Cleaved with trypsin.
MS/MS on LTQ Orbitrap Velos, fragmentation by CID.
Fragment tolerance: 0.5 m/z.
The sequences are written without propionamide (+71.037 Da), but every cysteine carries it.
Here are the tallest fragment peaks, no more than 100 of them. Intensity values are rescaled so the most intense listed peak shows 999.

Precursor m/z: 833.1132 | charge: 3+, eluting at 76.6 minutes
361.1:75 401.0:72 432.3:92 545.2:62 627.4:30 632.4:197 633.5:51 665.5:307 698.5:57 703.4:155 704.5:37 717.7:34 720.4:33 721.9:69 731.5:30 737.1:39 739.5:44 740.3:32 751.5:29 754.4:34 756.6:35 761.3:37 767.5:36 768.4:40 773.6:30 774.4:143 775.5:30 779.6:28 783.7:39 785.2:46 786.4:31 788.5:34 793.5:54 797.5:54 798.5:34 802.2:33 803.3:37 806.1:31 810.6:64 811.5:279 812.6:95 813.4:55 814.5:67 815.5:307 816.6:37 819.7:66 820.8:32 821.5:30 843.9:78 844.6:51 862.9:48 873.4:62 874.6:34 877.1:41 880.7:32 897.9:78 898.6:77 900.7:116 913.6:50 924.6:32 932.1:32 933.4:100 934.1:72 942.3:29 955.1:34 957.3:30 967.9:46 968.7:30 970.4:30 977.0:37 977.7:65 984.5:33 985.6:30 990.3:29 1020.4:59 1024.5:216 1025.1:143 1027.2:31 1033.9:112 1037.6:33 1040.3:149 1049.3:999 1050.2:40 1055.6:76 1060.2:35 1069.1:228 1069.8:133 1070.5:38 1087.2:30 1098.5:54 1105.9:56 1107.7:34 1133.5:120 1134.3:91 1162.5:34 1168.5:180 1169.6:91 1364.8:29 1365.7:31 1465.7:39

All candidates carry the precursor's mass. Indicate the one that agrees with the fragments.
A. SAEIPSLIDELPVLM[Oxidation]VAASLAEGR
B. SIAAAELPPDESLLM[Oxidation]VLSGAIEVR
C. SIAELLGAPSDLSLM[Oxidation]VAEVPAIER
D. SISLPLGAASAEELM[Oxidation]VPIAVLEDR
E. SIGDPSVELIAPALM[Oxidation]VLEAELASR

Option A: SAEIPSLIDELPVLM[Oxidation]VAASLAEGR. Match counts for b and y ions: 23 for A, 4 for B, 7 for C, 9 for D and 4 for E.

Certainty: almost certain
Annotation:
y3	361.1
y4	432.3
y6	632.4
y7	703.4
y8	774.4
y13++	665.5
y14++	721.9
y17++	900.7
y20++	1049.3
b7	698.5
b8	811.5
b10	1055.6
b11	1168.5
b13	1364.8
b14++	739.5
b18++	933.4
b20++	1033.9
b21++	1069.1
y20-H2O++	1040.3
b20-H2O++	1024.5
y11 or b22++	1133.5
y7 13C	704.5
y8 13C	775.5
b8 13C	812.6
b11 13C	1169.6
b13 13C	1365.7